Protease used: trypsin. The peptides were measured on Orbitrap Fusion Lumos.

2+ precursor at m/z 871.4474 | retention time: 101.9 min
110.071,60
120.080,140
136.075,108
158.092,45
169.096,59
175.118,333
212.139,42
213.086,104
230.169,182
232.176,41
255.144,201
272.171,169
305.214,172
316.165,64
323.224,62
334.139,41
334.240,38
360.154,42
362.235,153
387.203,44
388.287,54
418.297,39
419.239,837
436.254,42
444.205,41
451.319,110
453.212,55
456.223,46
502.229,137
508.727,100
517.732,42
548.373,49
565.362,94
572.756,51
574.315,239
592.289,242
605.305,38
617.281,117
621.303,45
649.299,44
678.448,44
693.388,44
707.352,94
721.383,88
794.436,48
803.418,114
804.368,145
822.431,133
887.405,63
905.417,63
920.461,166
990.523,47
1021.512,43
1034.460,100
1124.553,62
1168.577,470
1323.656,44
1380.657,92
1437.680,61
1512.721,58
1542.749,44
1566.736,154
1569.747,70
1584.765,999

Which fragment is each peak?
175.118: y1, 272.171: y2, 419.239: y3, 605.305: y5, 920.461: y8, 1021.512: y9, 1168.577: y10, 1380.657: y12, 362.235: b1, 574.315: b3, 721.383: b4, 822.431: b5, 990.523: b7, 1323.656: b10, 158.092: y1-NH3, 255.144: y2-NH3, 334.240: a1, 693.388: a4, 794.436: a5, 169.096: PA internal, 213.086: PD internal, 316.165: PAF internal, 334.139: FAD internal, 360.154: PDF internal, 387.203: PAFA internal, 502.229: PAFAD internal, 649.299: PAFADF internal, 120.080: F immonium, 305.214: whole tag

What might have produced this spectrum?
(+304.21)-GPDFTPAFADFPR
Probability: 99%

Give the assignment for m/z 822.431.
The ion b5 gives the peak at m/z 822.431; it corresponds to the first 5 residues (GPDFT), charge 1+.

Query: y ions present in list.
y1, y2, y3, y5, y8, y9, y10 and y12.

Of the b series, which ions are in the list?
b1, b3, b4, b5, b7 and b10.